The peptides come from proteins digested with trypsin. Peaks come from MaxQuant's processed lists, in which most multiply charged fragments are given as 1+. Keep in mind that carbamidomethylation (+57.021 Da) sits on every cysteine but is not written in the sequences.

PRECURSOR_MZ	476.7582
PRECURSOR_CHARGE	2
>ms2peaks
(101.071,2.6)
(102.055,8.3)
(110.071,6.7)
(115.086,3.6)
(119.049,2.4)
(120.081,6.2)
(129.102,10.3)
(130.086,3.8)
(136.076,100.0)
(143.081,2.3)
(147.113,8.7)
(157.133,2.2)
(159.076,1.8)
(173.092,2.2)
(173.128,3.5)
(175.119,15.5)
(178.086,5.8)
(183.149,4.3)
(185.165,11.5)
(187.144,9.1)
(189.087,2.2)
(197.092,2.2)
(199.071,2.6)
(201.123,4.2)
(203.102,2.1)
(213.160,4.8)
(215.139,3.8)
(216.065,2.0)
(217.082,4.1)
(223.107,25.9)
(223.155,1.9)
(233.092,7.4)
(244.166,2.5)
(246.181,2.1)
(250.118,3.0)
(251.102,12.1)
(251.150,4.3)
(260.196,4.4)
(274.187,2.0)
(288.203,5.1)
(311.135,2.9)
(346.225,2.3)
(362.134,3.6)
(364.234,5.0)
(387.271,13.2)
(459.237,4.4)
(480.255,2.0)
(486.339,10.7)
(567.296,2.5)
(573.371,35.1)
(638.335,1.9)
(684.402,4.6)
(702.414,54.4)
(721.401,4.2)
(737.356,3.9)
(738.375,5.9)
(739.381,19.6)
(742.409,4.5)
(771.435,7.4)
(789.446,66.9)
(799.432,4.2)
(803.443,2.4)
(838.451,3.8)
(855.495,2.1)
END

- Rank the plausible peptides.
  YSESVVIR
ID confidence: 0.99
Could also be: none

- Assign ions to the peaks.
  102.055: Imm-E; 136.076: Imm-Y; 175.119: y1; 185.165: internal VI-CO; 189.087: internal SE-CO; 199.071: internal SE-H2O; 213.160: internal VI; 217.082: internal SE; 223.107: a2; 233.092: b2-H2O; 251.102: b2; 288.203: y2; 362.134: b3-H2O; 387.271: y3; 486.339: y4; 573.371: y5; 684.402: y6-H2O; 702.414: y6; 771.435: y7-H2O; 789.446: y7

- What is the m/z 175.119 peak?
  The ion at m/z 175.119 is y1, corresponding to the last residue (R), charge 1+.